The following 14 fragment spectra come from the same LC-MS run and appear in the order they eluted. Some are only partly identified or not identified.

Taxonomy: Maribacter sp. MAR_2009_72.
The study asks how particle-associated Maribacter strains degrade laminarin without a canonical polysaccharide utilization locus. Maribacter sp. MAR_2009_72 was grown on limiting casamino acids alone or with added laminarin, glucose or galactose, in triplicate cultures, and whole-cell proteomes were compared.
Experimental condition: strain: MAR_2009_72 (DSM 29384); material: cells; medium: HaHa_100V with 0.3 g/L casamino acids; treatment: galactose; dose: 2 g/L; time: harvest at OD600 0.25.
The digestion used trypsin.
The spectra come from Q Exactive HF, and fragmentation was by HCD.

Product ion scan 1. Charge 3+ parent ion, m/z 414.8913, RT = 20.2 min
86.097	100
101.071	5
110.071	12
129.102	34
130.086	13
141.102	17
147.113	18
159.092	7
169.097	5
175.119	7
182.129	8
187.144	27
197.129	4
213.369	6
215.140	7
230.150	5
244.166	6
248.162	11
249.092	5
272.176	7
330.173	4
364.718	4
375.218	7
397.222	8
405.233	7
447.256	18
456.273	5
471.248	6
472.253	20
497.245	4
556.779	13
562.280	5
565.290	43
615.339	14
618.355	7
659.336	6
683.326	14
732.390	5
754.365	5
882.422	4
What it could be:
  IWRQPN(+0.98)AQTK (95%)
Mods: deamidation on N6 | Precursor neutral mass: 1241.652 Da
Ion assignments: 86.10 -> L/I immonium; 101.07 -> Q immonium; 129.10 -> y1-H2O; 130.09 -> y1-NH3; 147.11 -> y1; 159.09 -> W immonium; 230.15 -> y2-H2O; 248.16 -> y2; 272.18 -> a2; 330.17 -> y6²⁺; 447.26 -> y4; 456.27 -> b3; 471.25 -> internal WRQ; 472.25 -> y8²⁺; 497.25 -> internal RQPN(+0.98); 556.78 -> y9-NH3²⁺; 562.28 -> y5; 565.29 -> y9²⁺; 659.34 -> y6

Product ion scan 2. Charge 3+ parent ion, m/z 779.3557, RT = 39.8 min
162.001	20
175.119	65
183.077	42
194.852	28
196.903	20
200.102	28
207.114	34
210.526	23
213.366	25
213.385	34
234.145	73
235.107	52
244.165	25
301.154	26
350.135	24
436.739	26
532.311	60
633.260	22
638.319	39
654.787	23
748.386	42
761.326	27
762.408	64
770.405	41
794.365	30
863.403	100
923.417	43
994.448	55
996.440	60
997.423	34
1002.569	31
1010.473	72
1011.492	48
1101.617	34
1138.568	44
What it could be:
  AQSDKYTAMSNQFDSEAQVSK picked at isotope +1 (85%)
Mods: none | Precursor neutral mass: 2335.045 Da (M+1 peak)
Ion assignments: 183.08 -> b2-NH3; 200.10 -> b2; 234.15 -> y2; 350.14 -> internal FDS; 532.31 -> y5; 654.79 -> b12-NH3²⁺; 748.39 -> y7; 794.37 -> b7; 863.40 -> y8; 996.44 -> b9; 1010.47 -> y9

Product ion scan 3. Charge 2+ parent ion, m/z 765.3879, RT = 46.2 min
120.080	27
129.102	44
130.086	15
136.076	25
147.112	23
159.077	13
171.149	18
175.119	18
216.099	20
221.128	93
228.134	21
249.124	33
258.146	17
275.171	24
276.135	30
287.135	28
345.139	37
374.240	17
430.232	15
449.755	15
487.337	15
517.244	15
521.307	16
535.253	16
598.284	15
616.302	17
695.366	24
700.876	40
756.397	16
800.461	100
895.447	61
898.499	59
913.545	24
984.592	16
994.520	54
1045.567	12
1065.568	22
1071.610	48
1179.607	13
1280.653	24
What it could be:
  TFTNAVEASSFVQK picked at isotope +1 (99%)
Mods: none | Precursor neutral mass: 1528.761 Da (M+1 peak)
Ion assignments: 120.08 -> F immonium; 129.10 -> y1-H2O; 130.09 -> y1-NH3; 147.11 -> y1; 159.08 -> internal AS; 216.10 -> internal TN; 221.13 -> a2; 228.13 -> internal VQ; 249.12 -> b2; 258.15 -> y2-NH3; 275.17 -> y2; 287.14 -> internal TNA; 374.24 -> y3; 517.24 -> b5-H2O; 521.31 -> y4; 535.25 -> b5; 616.30 -> b6-H2O; 695.37 -> y6; 895.45 -> y8; 994.52 -> y9; 1065.57 -> y10; 1179.61 -> y11; 1280.65 -> y12

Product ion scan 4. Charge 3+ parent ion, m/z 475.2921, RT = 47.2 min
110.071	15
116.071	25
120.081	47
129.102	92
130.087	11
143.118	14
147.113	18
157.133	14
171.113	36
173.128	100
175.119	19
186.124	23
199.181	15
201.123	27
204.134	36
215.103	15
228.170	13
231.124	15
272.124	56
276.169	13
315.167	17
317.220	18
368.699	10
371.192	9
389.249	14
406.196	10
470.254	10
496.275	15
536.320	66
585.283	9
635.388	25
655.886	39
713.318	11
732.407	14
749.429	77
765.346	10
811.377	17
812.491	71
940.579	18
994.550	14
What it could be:
  IGAE(+14.02)VKPGDILIGK (70%)
  IGAEVK(+14.02)PGDILIGK (5%)
Precursor neutral mass: 1422.854 Da
Ion assignments, taking the likeliest candidate: 129.10 -> y1-H2O; 130.09 -> y1-NH3; 143.12 -> a2; 147.11 -> y1; 171.11 -> b2; 186.12 -> y2-H2O; 204.13 -> y2; 272.12 -> internal GAE(+14.02); 317.22 -> y3; 371.19 -> internal GAE(+14.02)V; 496.28 -> internal PGDIL; 655.89 -> y13²⁺; 749.43 -> b8-NH3; 812.49 -> y8; 940.58 -> y9; 994.55 -> b10

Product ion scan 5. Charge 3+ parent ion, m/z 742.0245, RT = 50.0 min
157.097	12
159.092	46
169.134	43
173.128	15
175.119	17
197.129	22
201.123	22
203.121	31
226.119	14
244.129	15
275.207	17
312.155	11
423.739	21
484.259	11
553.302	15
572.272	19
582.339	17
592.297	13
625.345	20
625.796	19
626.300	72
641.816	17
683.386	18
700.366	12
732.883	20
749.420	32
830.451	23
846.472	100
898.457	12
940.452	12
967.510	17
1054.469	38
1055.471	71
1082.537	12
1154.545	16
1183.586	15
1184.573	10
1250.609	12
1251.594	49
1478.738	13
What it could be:
  VGSME(+14.02)EVSTSGNWPPVYDKK (20%)
  VGSMEE(+14.02)VSTSGNWPPVYDKK (20%)
Precursor neutral mass: 2223.052 Da
Ion assignments, taking the likeliest candidate: 157.10 -> b2; 159.09 -> W immonium; 226.12 -> b3-H2O; 244.13 -> b3; 275.21 -> y2; 423.74 -> y7²⁺; 553.30 -> y4; 572.27 -> internal PPVYD; 700.37 -> internal PPVYDK; 749.42 -> y6; 846.47 -> y7; 1478.74 -> y13

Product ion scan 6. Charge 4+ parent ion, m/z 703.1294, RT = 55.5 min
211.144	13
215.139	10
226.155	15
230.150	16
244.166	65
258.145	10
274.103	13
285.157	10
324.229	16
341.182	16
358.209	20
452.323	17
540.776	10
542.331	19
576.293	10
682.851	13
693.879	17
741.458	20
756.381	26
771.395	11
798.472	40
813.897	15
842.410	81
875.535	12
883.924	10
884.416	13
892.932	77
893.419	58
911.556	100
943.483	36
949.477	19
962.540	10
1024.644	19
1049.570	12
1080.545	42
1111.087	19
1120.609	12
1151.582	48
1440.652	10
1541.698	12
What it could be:
  GLSTTKPLIITGDFNVAHTANDLANPK picked at isotope +1 (99%)
Mods: none | Precursor neutral mass: 2808.488 Da (M+1 peak)
Ion assignments: 211.14 -> internal PL; 215.14 -> internal IT; 226.16 -> y2-H2O; 230.15 -> a3; 244.17 -> y2; 258.15 -> b3; 274.10 -> internal TGD; 285.16 -> internal NVA; 324.23 -> internal PLI; 341.18 -> b4-H2O; 358.21 -> y3; 452.32 -> internal KPLI; 540.78 -> y10²⁺; 542.33 -> y5; 576.29 -> y11²⁺; 682.85 -> y13²⁺; 756.38 -> y14²⁺; 771.40 -> y7; 798.47 -> b8; 813.90 -> y15²⁺; 842.41 -> y16²⁺; 883.92 -> y17-H2O²⁺; 884.42 -> y17-NH3²⁺; 892.93 -> y17²⁺; 911.56 -> b9; 943.48 -> y9; 949.48 -> y18²⁺; 1024.64 -> b10; 1080.55 -> y10; 1111.09 -> y21²⁺; 1151.58 -> y11

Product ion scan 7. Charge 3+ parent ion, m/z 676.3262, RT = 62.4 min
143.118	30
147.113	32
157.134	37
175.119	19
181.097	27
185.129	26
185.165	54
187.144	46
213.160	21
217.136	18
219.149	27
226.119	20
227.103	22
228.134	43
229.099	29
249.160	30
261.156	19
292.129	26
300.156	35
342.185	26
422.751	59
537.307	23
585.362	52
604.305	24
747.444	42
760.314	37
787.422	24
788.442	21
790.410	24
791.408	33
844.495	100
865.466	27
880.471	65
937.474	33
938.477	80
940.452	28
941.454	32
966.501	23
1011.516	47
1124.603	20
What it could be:
  YQPMISESDMPPIYLNK picked at isotope +1 (90%)
Mods: none | Precursor neutral mass: 2025.957 Da (M+1 peak)
Ion assignments: 147.11 -> y1; 261.16 -> y2; 292.13 -> b2; 342.19 -> internal PMI; 422.75 -> y7²⁺; 537.31 -> y4; 747.44 -> y6; 844.50 -> y7

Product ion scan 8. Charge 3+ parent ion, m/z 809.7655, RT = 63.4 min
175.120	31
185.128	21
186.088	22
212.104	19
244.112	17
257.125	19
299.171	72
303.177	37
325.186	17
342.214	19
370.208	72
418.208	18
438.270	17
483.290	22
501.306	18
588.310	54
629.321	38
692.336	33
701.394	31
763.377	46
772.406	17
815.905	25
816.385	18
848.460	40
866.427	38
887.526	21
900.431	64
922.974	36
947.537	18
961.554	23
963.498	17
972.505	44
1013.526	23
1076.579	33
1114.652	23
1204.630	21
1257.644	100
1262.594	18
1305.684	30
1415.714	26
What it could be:
  LANAIVLTSQGTPFLHAGSEMLR picked at isotope +1 (75%)
  LANAIVLTSQGTPFLHAGAEM(+15.99)LR picked at isotope +1 (20%)
Precursor neutral mass: 2426.275 Da (M+1 peak)
Ion assignments, taking the likeliest candidate: 175.12 -> y1; 185.13 -> b2; 186.09 -> internal AN; 257.13 -> internal ANA; 299.17 -> b3; 342.21 -> a4; 370.21 -> b4; 483.29 -> b5; 629.32 -> y11²⁺; 692.34 -> y6; 763.38 -> y7; 815.91 -> y15²⁺; 866.43 -> y16²⁺; 900.43 -> y8; 922.97 -> y17²⁺; 963.50 -> y18-H2O²⁺; 972.51 -> y18²⁺; 1013.53 -> y9; 1257.64 -> y11; 1415.71 -> y13

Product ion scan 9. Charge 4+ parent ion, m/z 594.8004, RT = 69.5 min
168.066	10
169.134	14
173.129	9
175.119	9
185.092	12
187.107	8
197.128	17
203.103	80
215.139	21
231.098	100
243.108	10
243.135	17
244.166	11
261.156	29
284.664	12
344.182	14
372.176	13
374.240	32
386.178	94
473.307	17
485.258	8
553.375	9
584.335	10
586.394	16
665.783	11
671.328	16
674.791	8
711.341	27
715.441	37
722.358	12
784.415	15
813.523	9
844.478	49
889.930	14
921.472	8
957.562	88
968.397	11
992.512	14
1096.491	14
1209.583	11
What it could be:
  DRNPLDVNQIIKDDEFWEK picked at isotope +2 (90%)
Mods: none | Precursor neutral mass: 2375.172 Da (M+2 peak)
Ion assignments: 386.18 -> b3; 711.34 -> b6; 889.93 -> y14²⁺; 968.40 -> y7; 1096.49 -> y8; 1209.58 -> y9

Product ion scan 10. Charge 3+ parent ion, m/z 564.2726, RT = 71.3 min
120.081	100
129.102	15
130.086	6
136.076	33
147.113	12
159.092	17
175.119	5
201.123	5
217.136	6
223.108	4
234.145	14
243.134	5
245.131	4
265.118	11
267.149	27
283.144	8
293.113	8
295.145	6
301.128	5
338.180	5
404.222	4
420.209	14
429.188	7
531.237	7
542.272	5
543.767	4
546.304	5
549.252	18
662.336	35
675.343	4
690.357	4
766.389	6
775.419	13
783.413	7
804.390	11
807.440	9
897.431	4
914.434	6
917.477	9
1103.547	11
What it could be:
  FFYEWLEEHYVK picked at isotope +1 (99%)
Mods: none | Precursor neutral mass: 1689.796 Da (M+1 peak)
Ion assignments: 120.08 -> F immonium; 129.10 -> y1-H2O; 130.09 -> y1-NH3; 136.08 -> Y immonium; 147.11 -> y1; 159.09 -> W immonium; 243.13 -> internal LE; 265.12 -> internal YE-CO; 267.15 -> a2; 293.11 -> internal YE; 295.15 -> b2; 301.13 -> internal HY; 338.18 -> y5²⁺; 543.77 -> y8-NH3²⁺; 546.30 -> y4; 675.34 -> y5; 804.39 -> y6; 917.48 -> y7; 1103.55 -> y8

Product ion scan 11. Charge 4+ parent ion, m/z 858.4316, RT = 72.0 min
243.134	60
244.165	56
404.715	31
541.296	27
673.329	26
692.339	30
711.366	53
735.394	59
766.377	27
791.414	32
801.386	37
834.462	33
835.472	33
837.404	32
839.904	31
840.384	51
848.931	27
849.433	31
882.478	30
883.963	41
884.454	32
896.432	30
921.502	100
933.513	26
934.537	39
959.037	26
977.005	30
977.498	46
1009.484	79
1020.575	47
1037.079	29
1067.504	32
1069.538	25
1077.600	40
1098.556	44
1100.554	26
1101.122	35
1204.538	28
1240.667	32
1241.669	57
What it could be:
  LEIGQPANLTLFDPEITYNFTQDHIHSTSK picked at isotope +1 (55%)
Precursor neutral mass: 3429.697 Da (M+1 peak)
Ion assignments: 243.13 -> b2; 541.30 -> b5; 673.33 -> y17³⁺; 791.41 -> y7-H2O; 839.90 -> y14²⁺; 896.43 -> y15²⁺; 1009.48 -> y17²⁺

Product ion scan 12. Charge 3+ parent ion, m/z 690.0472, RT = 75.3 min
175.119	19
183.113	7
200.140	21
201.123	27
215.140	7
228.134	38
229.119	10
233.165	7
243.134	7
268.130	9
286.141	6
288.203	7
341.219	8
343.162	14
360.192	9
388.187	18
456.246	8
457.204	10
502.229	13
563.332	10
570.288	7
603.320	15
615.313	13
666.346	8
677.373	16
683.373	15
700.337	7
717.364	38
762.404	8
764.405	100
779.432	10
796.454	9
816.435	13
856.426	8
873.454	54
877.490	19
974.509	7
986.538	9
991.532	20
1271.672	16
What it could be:
  DLNLNLLPSTIGVNSNINR picked at isotope +1 (99%)
Mods: none | Precursor neutral mass: 2067.120 Da (M+1 peak)
Ion assignments: 175.12 -> y1; 200.14 -> internal LN-CO; 201.12 -> a2; 215.14 -> internal TI; 228.13 -> internal LN; 229.12 -> b2; 268.13 -> internal PST-H2O; 286.14 -> internal PST; 341.22 -> internal LNL; 343.16 -> b3; 456.25 -> b4; 570.29 -> b5; 603.32 -> y5; 666.35 -> b6-NH3; 683.37 -> b6; 700.34 -> y6-NH3; 717.36 -> y6; 779.43 -> b7-NH3; 796.45 -> b7; 816.44 -> y7; 856.43 -> y8-NH3; 873.45 -> y8; 986.54 -> y9; 1271.67 -> y12

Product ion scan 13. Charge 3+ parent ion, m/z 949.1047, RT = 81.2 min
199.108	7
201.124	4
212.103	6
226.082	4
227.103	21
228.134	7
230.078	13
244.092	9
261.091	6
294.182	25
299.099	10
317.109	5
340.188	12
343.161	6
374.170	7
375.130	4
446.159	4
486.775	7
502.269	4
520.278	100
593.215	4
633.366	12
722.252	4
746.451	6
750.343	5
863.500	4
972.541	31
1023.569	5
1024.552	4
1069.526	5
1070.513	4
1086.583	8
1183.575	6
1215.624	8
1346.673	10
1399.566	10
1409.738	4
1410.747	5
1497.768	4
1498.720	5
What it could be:
  NDSFEESSFLNEVMENPELIPEFK picked at isotope +1 (98%)
Mods: none | Source protein: Nucleoid associated protein NdpA (SAMN05192540_2257, A0A1H4PG28) | Precursor neutral mass: 2844.292 Da (M+1 peak)
Ion assignments: 199.11 -> internal PE-CO; 212.10 -> internal NP; 226.08 -> internal NE-H2O; 227.10 -> internal PE; 228.13 -> internal LN; 230.08 -> b2; 244.09 -> internal NE; 261.09 -> internal ME; 294.18 -> y2; 299.10 -> b3-H2O; 317.11 -> b3; 340.19 -> internal PEL; 343.16 -> internal NEV; 374.17 -> internal PEF; 486.78 -> y8²⁺; 502.27 -> y4-H2O; 520.28 -> y4; 593.22 -> b5; 633.37 -> y5; 746.45 -> y6; 972.54 -> y8; 1086.58 -> y9; 1215.62 -> y10; 1346.67 -> y11; 1399.57 -> b12

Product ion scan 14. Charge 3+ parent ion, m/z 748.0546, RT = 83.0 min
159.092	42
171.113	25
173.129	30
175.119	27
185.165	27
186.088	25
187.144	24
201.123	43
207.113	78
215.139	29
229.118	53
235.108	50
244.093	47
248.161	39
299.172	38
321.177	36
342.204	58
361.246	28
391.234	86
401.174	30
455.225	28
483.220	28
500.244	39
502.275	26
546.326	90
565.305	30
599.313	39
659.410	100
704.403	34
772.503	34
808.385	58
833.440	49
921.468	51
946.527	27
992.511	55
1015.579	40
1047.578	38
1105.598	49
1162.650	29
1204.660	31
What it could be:
  IDIVGGETM(+15.99)FFDQIIGQITK picked at isotope +1 (90%)
Mods: oxidation on M9 | Precursor neutral mass: 2241.142 Da (M+1 peak)
Ion assignments: 201.12 -> a2; 229.12 -> b2; 244.09 -> internal GGE; 248.16 -> y2; 299.17 -> internal IGQ; 342.20 -> b3; 361.25 -> y3; 546.33 -> y5; 659.41 -> y6; 1015.58 -> y9; 1162.65 -> y10